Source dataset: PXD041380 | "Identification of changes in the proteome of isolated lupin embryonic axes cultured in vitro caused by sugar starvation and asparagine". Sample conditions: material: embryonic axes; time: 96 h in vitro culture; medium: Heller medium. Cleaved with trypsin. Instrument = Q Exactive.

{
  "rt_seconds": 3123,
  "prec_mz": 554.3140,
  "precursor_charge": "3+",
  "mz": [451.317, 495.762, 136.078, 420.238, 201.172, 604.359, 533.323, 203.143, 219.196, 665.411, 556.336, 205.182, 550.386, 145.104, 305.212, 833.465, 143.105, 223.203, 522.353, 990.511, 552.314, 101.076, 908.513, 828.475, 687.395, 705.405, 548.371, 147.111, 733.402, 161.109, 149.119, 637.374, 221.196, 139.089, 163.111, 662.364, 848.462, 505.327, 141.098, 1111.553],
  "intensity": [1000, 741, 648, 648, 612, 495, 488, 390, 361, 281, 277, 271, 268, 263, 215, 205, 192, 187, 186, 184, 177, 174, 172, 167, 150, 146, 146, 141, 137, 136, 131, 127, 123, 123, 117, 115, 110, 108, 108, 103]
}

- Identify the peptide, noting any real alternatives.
  - (itraq8)-DLATQYDVK(itraq8) - near certain

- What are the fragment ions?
    305.21 whole tag
  420.24 b1
  451.32 y1
  505.33 a2
  533.32 b2
  550.39 y2
  604.36 b3
  665.41 y3
  687.40 b4-18
  705.41 b4
  828.48 y4
  833.47 b5
  1111.55 b7

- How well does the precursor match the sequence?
  Referenced to the computed m/z of 554.3170, the error is -5.5 ppm.

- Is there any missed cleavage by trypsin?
  There are none.